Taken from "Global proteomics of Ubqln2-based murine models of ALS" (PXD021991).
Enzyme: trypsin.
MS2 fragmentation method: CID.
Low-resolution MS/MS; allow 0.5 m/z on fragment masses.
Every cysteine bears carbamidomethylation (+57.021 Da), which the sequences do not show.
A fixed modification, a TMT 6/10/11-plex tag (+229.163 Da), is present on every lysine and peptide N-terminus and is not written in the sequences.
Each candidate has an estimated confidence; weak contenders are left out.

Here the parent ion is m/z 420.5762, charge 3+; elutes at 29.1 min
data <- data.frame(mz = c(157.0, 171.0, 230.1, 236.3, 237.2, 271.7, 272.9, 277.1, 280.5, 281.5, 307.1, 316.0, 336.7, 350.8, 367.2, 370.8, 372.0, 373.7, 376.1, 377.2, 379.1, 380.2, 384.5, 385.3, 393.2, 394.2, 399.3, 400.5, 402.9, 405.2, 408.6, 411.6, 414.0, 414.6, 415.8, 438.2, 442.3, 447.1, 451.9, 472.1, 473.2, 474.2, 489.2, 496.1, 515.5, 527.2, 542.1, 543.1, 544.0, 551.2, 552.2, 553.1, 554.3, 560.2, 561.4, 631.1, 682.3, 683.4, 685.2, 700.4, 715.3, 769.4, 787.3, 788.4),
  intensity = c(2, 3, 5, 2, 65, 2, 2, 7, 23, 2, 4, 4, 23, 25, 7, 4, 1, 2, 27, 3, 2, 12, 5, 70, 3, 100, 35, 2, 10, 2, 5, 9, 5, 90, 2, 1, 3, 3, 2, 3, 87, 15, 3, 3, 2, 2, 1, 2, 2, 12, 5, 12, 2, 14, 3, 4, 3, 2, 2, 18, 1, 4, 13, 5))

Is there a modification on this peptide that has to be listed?
No modifications to list.

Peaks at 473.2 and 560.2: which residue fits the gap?
Gap 87.0: serine (S), residue mass 87.0.

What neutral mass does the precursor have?
Evaluating 3 × (m/z − 1.00728) gives 1258.707 Da.

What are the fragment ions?
- 237.2: y2^2+
- 277.1: b3^2+
- 280.5: y3^2+
- 350.8: b4^2+
- 367.2: b1
- 376.1: y1
- 377.2: y1 isotope
- 385.3: b5-H2O^2+
- 394.2: b5^2+
- 414.6: precursor-H2O^3+
- 447.1: y6^2+
- 473.2: y2
- 474.2: y2 isotope
- 496.1: b2
- 553.1: b3
- 560.2: y3
- 561.4: y3 isotope
- 787.3: b5
- 788.4: b5 isotope

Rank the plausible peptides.
#1 HEGFSPK (confident)

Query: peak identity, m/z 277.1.
For m/z 277.1, the assignment is b3^2+: the first 3 residues (HEG), charge 2+.

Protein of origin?
Sterile alpha motif domain-containing protein 14 (SAMD14, Q8IZD0, Homo sapiens), residues 263 to 269 (other genes whose proteins hold it: 1).

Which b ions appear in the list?
b1, b2, b3, b4 and b5.

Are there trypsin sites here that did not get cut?
No missed cleavages.